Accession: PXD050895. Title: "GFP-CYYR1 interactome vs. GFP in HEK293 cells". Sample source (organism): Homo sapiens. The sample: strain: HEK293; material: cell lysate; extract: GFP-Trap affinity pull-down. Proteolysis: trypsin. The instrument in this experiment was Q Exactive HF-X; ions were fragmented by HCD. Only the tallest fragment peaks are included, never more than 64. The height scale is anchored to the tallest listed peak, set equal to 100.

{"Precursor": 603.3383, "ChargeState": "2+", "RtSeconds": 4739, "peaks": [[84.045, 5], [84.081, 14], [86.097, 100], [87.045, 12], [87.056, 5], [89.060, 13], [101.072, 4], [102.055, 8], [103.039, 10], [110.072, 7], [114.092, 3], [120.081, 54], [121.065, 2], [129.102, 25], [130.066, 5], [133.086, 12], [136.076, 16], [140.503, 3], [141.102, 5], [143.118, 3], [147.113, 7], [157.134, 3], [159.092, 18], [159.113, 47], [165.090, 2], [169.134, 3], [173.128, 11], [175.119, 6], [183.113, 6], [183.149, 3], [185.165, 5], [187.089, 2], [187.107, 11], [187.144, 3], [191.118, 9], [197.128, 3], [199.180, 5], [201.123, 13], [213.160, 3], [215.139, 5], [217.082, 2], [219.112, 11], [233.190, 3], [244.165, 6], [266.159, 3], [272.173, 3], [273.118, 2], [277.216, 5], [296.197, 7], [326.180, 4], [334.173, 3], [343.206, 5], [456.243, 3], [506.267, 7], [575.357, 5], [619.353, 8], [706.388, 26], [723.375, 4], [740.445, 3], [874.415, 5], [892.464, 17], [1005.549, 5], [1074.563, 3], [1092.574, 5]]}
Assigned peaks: 343.206 (y3 +PRA), 506.267 (y4 +Y), 619.353 (y5 +L), 706.388 (y6 +S), 892.464 (y7 +W), 1005.549 (y8 +L), 1092.574 (y9 +S), 201.123 (b2 +IS), 326.180 (y3-NH3), 1074.563 (y9-H2O), 183.113 (b2-H2O), 296.197 (b3-H2O), 173.128 (a2), 86.097 (imm. L/I), 136.076 (imm. Y), 159.092 (imm. W)
Candidate: ISLWSLYPRA, 99%
Modified residues: none; Molecular formula: C58H88N14O14; Mass error: +1.3 ppm; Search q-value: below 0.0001